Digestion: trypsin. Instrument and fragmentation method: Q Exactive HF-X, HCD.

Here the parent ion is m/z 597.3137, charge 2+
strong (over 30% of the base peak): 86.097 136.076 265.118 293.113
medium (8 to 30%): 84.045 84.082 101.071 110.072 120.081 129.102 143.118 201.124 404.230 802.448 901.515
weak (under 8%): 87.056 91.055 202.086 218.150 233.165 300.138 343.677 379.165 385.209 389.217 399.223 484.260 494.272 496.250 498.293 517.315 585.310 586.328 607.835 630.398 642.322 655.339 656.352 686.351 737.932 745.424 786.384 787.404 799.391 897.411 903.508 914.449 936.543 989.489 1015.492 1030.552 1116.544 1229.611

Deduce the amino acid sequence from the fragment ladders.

With m/z 597.3137 and charge 2+, the precursor has a neutral mass of 1192.613 Da.

y ions in order from the C-terminus, measured from water plus a proton (19.018):
y2 218.150: +199.132 = a gap that fits A + K (order open)
y3 404.230: +186.080 = W
y4 517.315: +113.085 = L/I
y5 630.398: +113.083 = L/I
y6 745.424: +115.026 = D
y7 802.448: +57.024 = G
y8 901.515: +99.067 = V
y9 1030.552: +129.037 = E
Last y ion to whole peptide (MH+): 163.07 = Y

Result: YEVGDLLW[199.132 Da], incomplete where a mass is shown. Any L could be I.

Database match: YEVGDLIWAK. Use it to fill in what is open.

AK weighs 199.132, for the gap of 199.132.
Peptide mass: 1192.613 Da (calculated).

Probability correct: 99%
Labelled peaks:
- immonium Y, 136.076
- immonium L/I, 86.097
- a2, 265.118
- b2, 293.113
- y1-H2O, 129.102
- y3, 404.230
- y8, 901.515
- y7, 802.448
- immonium E-H2O, 84.045
- immonium K-NH3, 84.082
- y2-NH3, 201.124
- y2, 218.150
- internal-GDLI, 399.223
- internal-VGDL, 385.209
- y5, 630.398
- y4, 517.315
- y9, 1030.552
- y6, 745.424